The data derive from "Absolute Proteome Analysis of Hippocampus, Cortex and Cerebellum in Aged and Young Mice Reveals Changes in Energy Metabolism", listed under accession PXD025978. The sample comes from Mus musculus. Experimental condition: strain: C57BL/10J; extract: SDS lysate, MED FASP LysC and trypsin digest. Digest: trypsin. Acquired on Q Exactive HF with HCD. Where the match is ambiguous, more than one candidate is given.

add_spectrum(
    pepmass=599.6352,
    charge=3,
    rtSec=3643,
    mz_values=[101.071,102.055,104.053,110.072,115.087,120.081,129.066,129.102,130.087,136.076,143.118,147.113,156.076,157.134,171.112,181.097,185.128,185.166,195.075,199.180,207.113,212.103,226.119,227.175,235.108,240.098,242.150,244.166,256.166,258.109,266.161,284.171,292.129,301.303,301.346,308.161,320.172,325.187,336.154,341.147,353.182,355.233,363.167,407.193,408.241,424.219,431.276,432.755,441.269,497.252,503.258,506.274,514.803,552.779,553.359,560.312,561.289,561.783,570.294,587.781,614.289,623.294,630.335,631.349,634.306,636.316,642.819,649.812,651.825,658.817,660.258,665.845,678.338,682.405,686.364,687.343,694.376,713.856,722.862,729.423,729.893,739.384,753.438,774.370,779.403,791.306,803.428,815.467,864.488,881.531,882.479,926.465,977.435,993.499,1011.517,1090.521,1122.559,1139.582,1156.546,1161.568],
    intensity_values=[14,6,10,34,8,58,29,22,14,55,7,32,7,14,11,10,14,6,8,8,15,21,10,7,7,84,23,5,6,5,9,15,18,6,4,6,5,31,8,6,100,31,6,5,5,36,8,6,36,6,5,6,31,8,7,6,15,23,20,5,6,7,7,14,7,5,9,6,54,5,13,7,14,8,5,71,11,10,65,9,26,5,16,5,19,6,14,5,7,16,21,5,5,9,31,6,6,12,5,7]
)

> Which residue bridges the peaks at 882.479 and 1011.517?
The gap comes to 129.038. The residue that fits is glutamate (E), residue mass 129.043.

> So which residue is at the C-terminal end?
Lysine (K).

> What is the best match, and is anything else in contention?
(pyro)-QQLAAYQEEAERLHK 99%

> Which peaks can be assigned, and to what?
147.11 = y1; 284.17 = y2; 553.36 = y4; 682.41 = y5; 753.44 = y6; 882.48 = y7; 1011.52 = y8; 1139.58 = y9; 570.29 = y9 2+; 651.83 = y10 2+; 687.34 = y11 2+; 722.86 = y12 2+; 779.40 = y13 2+; 240.10 = b2; 353.18 = b3; 424.22 = b4; 129.10 = y1-H2O; 130.09 = y1-NH3; 266.16 = y2-H2O; 1122.56 = y9-NH3; 561.29 = y9-H2O 2+; 561.78 = y9-NH3 2+; 642.82 = y10-H2O 2+; 678.34 = y11-H2O 2+; 713.86 = y12-H2O 2+; 336.15 = b3-NH3; 407.19 = b4-NH3; 212.10 = a2; 325.19 = a3; 157.13 = int(LA-CO); 185.13 = int(LA); 207.11 = int(AY-CO); 235.11 = int(AY); 242.15 = int(QL); 256.17 = int(LAA); 258.11 = int(QE); 292.13 = int(YQ); 363.17 = int(AYQ); 101.07 = imm Q; 102.06 = imm E; 110.07 = imm H; 136.08 = imm Y

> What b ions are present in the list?
b2, b3 and b4.

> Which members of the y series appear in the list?
y1, y2, y4, y5, y6, y7, y8, y9, y10, y11, y12 and y13.

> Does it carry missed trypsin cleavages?
Missed cleavage count: 1; located after R12.